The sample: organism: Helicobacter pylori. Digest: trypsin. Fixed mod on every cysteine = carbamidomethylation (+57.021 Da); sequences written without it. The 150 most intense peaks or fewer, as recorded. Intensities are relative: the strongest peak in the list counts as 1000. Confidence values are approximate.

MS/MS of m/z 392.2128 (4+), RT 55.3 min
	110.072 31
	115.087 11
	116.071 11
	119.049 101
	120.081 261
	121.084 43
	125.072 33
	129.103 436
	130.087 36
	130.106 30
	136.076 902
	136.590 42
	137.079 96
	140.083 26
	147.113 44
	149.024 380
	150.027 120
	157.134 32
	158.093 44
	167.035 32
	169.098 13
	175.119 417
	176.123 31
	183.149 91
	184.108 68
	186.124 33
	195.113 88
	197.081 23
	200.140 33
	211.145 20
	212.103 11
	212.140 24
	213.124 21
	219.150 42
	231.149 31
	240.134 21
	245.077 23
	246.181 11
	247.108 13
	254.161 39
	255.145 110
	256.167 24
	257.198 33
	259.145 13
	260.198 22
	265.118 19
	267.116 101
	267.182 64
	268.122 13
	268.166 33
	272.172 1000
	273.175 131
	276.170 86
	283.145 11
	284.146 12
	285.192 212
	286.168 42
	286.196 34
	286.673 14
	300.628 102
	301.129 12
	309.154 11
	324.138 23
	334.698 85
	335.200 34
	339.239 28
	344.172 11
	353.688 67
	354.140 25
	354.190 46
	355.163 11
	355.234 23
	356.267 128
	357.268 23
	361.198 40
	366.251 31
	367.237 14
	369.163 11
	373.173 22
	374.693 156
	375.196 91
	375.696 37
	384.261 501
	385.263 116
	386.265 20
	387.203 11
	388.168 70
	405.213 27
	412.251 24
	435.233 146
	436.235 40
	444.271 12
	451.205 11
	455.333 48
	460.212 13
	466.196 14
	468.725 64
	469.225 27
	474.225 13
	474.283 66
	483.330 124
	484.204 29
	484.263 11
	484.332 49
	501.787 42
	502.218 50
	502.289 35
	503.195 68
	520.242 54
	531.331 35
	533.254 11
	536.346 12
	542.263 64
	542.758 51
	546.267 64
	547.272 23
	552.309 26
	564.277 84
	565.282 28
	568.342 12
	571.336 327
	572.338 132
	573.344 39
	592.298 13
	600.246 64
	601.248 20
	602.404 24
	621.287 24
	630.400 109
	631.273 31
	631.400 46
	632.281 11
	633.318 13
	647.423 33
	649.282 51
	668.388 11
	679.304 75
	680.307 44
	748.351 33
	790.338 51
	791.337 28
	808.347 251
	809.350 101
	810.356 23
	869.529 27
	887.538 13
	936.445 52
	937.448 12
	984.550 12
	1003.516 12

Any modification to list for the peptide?
Nope.

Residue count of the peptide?
It has 13 residues.

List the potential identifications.
KGVVVFKEDEYPR (high)

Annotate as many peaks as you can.
imm(F) 120.08 | imm(F) M+1 121.08 | imm(Y) 136.08 | y2++ 136.59 | imm(Y) M+1 137.08 | y1-NH3+ 158.09 | b2-NH3+ 169.10 | y1+ 175.12 | y1+ M+1 176.12 | b2+ 186.12 | internal ED 245.08 | y2-H2O+ 254.16 | y2-NH3+ 255.15 | internal GVV 256.17 | a3+ 257.20 | b3-H2O+ 267.18 | b3-NH3+ 268.17 | y2+ 272.17 | y2+ M+1 273.18 | internal FK 276.17 | b3+ 285.19 | b3+ M+1 286.20 | internal KED-H2O 355.16 | internal GVVV 355.23 | a4+ 356.27 | a4+ M+1 357.27 | b4-H2O+ 366.25 | b4-NH3+ 367.24 | internal KED 373.17 | b4+ 384.26 | b4+ M+1 385.26 | b4+ M+2 386.27 | internal FKE-H2O 387.20 | internal FKE 405.21 | y3+ 435.23 | y3+ M+1 436.24 | b8++ 444.27 | a5+ 455.33 | y7-NH3++ 460.21 | y7++ 468.73 | y7++ M+1 469.23 | b5+ 483.33 | b5+ M+1 484.33 | b9++ 501.79 | internal KEDE 502.22 | b9++ M+1 502.29 | internal FKED 520.24 | y8-H2O++ 533.25 | y8++ 542.26 | y4-H2O+ 546.27 | y4-H2O+ M+1 547.27 | y4+ 564.28 | y4+ M+1 565.28 | a6+ 602.40 | b6+ 630.40 | b6+ M+1 631.40 | y5+ 679.30 | y5+ M+1 680.31 | y6-H2O+ 790.34 | y6-H2O+ M+1 791.34 | y6+ 808.35 | y6+ M+1 809.35 | y6+ M+2 810.36 | b8-H2O+ 869.53 | b8+ 887.54 | y7+ 936.45 | y7+ M+1 937.45 | b9-H2O+ 984.55

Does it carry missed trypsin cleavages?
The chain stayed uncut after K1 and K7, which makes 2.